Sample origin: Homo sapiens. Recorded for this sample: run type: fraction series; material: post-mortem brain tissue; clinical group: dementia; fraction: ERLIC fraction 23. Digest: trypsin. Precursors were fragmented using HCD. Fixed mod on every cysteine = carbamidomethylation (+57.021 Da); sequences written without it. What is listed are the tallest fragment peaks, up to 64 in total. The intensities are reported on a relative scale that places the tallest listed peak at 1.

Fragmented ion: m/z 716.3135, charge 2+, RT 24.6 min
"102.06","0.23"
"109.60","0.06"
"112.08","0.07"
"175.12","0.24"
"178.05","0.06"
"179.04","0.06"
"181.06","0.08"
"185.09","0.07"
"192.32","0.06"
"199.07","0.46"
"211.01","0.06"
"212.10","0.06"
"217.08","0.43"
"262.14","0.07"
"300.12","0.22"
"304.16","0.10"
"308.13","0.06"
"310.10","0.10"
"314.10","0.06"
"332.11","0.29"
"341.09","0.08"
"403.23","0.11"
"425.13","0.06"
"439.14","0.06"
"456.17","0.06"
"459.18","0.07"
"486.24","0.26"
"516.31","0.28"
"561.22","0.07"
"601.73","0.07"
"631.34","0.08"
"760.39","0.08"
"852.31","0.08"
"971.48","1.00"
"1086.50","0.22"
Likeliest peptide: [Acetyl]-SSEDPNEDIVER - almost certain, 99%
Modifications: acetylation on the N-terminus | Formula: C57H90N16O27 | Mass error: -2.6 ppm | Matched intensity: 73% | Bond coverage: 9 of 11 | Source protein: Immunoglobulin J chain (JCHAIN, P01591) | Observed mass: 1430.612 Da | Residues the ladder does not order: S1-S2, P5-N6
Marked peaks:
y1: 175.12
y2: 304.16
y3: 403.23
y4: 516.31
y5: 631.34
y6: 760.39
y8: 971.48
y8^2: 486.24
y9: 1086.50
b2: 217.08
b2-H2O: 199.07
a1: 102.06
PN internal: 212.10
SED-H2O internal: 314.10
SED internal: 332.11
EDPN internal: 456.17